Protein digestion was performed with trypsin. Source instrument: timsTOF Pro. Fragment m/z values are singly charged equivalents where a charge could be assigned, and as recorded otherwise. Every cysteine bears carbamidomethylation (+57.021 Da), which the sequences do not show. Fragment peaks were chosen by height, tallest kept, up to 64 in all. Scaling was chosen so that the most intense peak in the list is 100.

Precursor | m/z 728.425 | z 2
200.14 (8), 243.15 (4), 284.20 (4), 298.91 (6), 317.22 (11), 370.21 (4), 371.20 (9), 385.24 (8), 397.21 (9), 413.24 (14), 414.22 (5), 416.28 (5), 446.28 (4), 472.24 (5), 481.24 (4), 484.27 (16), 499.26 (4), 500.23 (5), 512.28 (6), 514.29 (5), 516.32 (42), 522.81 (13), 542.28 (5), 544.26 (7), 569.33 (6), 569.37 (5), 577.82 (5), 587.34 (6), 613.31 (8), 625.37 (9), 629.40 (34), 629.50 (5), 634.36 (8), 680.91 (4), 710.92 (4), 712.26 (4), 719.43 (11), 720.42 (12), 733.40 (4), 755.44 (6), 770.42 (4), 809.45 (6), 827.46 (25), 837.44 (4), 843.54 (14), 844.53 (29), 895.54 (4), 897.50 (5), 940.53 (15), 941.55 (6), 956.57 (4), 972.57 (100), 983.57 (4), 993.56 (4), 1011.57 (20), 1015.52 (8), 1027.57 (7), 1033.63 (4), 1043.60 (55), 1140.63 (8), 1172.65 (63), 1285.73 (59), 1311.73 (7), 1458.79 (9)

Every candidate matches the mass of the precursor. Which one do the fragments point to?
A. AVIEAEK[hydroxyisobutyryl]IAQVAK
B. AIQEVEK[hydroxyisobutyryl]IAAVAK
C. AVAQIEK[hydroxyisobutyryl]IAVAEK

(A)

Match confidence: high
Peaks accounted for: 200.14 [y2-H2O], 284.20 [b3], 317.22 [y3], 370.21 [internal-AQVA], 385.24 [a4], 413.24 [b4], 484.27 [b5], 516.32 [y5], 544.26 [internal-EAEK[hydroxyisobutyryl]], 577.82 [y10-H2O 2+], 613.31 [b6], 629.40 [y6], 634.36 [y11-H2O 2+], 719.43 [p-H2O 2+], 809.45 [b7-H2O], 827.46 [b7], 843.54 [y7], 940.53 [b8], 972.57 [y8], 983.57 [a9], 993.56 [b9-H2O], 1011.57 [b9], 1043.60 [y9], 1172.65 [y10], 1285.73 [y11]